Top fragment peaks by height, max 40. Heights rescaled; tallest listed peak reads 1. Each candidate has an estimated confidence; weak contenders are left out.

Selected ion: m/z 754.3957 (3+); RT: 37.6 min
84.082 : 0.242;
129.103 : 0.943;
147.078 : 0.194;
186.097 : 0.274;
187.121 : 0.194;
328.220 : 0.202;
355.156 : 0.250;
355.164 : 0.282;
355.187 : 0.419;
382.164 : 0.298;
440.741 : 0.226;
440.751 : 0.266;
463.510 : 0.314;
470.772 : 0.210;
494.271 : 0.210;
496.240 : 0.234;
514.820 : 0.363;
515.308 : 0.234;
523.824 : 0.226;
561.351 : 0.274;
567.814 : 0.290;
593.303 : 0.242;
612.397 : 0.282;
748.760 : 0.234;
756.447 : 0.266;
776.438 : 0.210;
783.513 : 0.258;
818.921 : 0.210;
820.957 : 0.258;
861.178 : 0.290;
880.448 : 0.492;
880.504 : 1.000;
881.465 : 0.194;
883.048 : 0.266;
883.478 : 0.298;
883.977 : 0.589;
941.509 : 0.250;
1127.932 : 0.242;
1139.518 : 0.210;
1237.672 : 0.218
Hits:
  [Gln->pyro-Glu]-QGDVIESGANADIKPGNNLPLR (tentative, 60%)
Interpreted peaks: imm. K-NH3 at 84.082 | y8++ at 440.751 | b5+ at 496.240 | y10++ at 561.351 | y8+ at 880.504 | y17++ at 883.478 | y17++ isotope at 883.977

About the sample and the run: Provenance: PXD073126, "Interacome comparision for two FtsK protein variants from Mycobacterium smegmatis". The sample comes from Mycolicibacterium smegmatis MKD8. The proteins were cleaved with trypsin. MS instrument: Synapt XS.